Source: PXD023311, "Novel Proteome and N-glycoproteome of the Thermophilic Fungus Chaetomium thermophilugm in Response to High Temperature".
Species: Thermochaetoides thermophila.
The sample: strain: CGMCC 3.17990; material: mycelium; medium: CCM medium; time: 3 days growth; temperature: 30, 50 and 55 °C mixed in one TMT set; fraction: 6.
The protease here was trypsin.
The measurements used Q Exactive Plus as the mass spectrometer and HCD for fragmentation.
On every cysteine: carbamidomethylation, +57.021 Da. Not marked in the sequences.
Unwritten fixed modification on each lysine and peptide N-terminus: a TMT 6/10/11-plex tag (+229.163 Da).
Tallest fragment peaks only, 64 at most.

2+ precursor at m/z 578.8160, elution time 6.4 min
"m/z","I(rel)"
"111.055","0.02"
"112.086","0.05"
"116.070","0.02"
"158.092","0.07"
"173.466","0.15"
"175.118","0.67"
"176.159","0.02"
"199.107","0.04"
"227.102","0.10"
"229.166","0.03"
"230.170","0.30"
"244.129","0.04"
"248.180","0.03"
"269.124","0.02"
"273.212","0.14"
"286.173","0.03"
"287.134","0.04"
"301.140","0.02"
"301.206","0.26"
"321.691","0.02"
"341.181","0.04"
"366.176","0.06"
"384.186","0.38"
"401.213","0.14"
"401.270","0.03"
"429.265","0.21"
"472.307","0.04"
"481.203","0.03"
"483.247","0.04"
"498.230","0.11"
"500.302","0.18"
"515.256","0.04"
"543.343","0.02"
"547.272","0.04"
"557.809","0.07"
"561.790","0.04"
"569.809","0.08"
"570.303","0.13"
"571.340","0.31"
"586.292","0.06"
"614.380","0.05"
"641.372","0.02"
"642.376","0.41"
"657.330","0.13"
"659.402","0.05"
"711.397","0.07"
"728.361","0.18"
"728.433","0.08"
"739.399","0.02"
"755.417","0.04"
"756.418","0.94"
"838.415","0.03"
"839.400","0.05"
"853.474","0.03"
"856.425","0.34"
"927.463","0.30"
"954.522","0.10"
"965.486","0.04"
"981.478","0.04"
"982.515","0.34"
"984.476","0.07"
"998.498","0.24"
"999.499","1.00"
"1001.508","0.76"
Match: AQAAANPER (confidence 99%)
Elemental formula: C45[13C]4H82N15[15N]O16; Precursor mass error: -2.1 ppm; Share of listed intensity explained: 64%; Cleavages seen: 8 of 8; Organism: Chaetomium thermophilum; Residues the ladder does not order: none
Marked peaks: imm. R-NH3 (112.086) | y_1-NH3 (158.092) | y_1 (175.118) | internal-PE-CO (199.107) | internal-PE (227.102) | tag ion (230.170) | a_1 (273.212) | y_2-NH3 (287.134) | b_1 (301.206) | y_3-NH3 (384.186) | y_3 (401.213) | a_2 (401.270) | b_2 (429.265) | a_3 (472.307) | y_4-NH3 (498.230) | b_3 (500.302) | y_4 (515.256) | a_4 (543.343) | precursor-H2O^2 (569.809) | precursor-NH3^2 (570.303) | b_4 (571.340) | y_5 (586.292) | a_5 (614.380) | b_5 (642.376) | y_6 (657.330) | y_7 (728.361) | b_6-NH3 (739.399) | b_6 (756.418) | y_8-H2O (838.415) | y_8-NH3 (839.400) | b_7 (853.474) | y_8 (856.425) | a_8 (954.522) | b_8-NH3 (965.486) | b_8 (982.515)